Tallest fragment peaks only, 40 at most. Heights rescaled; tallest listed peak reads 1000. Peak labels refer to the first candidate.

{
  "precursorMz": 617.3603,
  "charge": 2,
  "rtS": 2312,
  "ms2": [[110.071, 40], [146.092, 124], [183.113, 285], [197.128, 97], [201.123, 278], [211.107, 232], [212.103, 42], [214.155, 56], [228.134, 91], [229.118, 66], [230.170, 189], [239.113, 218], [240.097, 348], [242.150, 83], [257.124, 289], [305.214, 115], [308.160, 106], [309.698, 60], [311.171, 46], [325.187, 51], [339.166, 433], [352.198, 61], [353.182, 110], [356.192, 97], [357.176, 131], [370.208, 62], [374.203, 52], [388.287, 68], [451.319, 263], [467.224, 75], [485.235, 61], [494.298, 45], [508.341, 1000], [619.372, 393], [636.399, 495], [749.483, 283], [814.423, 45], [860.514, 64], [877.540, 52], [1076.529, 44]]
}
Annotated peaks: {"y1": 451.319, "y2": 508.341, "y3": 636.399, "y4": 749.483, "y5": 877.540, "b2": 229.118, "b3": 357.176, "b4": 485.235, "y3-NH3": 619.372, "y5-NH3": 860.514, "b2-H2O": 211.107, "b3-H2O": 339.166, "b4-H2O": 467.224, "a2": 201.123, "internal QL-CO": 214.155, "internal VQ": 228.134, "internal QL": 242.150, "internal QQ": 257.124, "internal VQQ": 356.192, "internal QQL": 370.208, "cleaved tag": 305.214}
Plausible peptides:
1. EVQQLQGK[TMTpro] [high]
Modifications: a TMTpro tag on K8
Calculated mass: 1232.7049 Da
Precursor error: +0.9 ppm
Share of listed intensity explained: 69%
Bond coverage: 6 of 7
Species: Mus musculus
Observed mass: 1232.706 Da
Residues whose order the peaks leave open: E1-V2

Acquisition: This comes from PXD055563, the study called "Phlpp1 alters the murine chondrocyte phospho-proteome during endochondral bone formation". Organism: Mus musculus. Sample details: material: chondrocytes; extract: total protein (unenriched); fraction: 03. Proteolysis was carried out with trypsin. Tandem mass spectra were obtained on Orbitrap Fusion Lumos.